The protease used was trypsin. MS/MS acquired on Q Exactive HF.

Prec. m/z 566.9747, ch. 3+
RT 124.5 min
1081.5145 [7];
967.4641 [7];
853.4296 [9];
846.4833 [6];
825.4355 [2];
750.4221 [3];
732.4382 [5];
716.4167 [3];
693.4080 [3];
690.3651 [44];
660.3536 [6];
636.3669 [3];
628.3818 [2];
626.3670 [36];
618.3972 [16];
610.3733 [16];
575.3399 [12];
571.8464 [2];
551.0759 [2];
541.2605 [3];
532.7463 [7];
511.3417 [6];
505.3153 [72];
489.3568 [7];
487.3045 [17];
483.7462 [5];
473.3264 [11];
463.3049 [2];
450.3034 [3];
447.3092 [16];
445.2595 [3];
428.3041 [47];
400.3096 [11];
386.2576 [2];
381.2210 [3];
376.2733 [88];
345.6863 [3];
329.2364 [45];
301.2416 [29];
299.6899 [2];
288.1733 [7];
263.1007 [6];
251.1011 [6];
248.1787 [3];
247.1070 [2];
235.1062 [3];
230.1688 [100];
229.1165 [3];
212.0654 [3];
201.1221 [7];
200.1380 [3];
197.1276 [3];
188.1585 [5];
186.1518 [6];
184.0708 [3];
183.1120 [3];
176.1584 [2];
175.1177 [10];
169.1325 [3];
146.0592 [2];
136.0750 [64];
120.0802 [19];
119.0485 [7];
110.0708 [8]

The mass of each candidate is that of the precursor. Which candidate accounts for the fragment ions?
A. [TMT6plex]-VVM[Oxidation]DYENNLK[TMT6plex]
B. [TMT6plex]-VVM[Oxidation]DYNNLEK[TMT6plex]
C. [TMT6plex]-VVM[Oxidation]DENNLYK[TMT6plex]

Choose B, [TMT6plex]-VVM[Oxidation]DYNNLEK[TMT6plex].

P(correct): 0.99
What each peak is: 230.1688 = cleaved tag, 376.2733 = y1, 505.3153 = y2, 136.0750 = Y immonium, 428.3041 = b2, 329.2364 = b1, 690.3651 = b4, 626.3670 = b4-CH4SO, 301.2416 = a1, 487.3045 = y2-H2O, 618.3972 = y3, 575.3399 = b3, 400.3096 = a2, 853.4296 = b5, 967.4641 = b6, 1081.5145 = b7, 846.4833 = y5, 511.3417 = b3-CH4SO, 732.4382 = y4, 825.4355 = a5